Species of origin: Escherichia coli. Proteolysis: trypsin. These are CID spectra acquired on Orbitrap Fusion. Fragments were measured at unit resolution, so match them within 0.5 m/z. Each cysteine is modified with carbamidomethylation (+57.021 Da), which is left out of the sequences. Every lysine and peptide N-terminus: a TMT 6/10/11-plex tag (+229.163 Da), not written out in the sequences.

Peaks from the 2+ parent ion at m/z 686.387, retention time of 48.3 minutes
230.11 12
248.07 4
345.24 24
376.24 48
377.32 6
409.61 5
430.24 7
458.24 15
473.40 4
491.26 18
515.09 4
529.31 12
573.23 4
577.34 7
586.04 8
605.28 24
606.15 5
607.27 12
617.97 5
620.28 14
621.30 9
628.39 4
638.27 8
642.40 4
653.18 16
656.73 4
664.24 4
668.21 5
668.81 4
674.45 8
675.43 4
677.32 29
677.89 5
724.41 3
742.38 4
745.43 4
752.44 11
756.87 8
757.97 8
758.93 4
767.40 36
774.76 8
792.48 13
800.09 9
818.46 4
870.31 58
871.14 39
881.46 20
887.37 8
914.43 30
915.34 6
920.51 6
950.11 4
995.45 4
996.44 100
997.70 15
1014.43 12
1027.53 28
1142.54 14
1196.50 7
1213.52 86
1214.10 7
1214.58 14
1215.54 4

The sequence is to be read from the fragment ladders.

The precursor's neutral mass is 1370.759 Da, given m/z 686.387 and charge 2+.

y ions in order from the C-terminus, measured from water plus a proton (19.018):
y1 376.24: +357.22 = K(+229.16)
y2 491.26: +115.02 = D
y3 620.28: +129.02 = E
y4 767.40: +147.12 = F
y5 914.43: +147.03 = F
y6 1027.53: +113.10 = L/I
Remainder from the last y ion to MH+: 344.24 = D with the terminal +229.16

The b series is read from the N-terminus and starts from a proton (1.007):
b1 345.24: +344.23 = D with the terminal +229.16
b2 458.24: +113.00 = L/I
b3 605.28: +147.04 = F
b4 752.44: +147.16 = F
b5 881.46: +129.02 = E
b6 996.44: +114.98 = D
Taking water and the last b ion from MH+ leaves 357.32 = K(+229.16)

The matched peptide is DLFFEDK, calculated mass 1370.749 Da. Caveat: nothing in these steps tells L from I.

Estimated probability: 99%
Assignments: 376.24 y1, 491.26 y2, 620.28 y3, 767.40 y4, 914.43 y5, 1027.53 y6, 345.24 b1, 458.24 b2, 605.28 b3, 752.44 b4, 881.46 b5, 996.44 b6, 430.24 a2, 577.34 a3, 724.41 a4, 677.32 parent-H2O++, 377.32 y1 isotope, 606.15 b3 isotope, 915.34 y5 isotope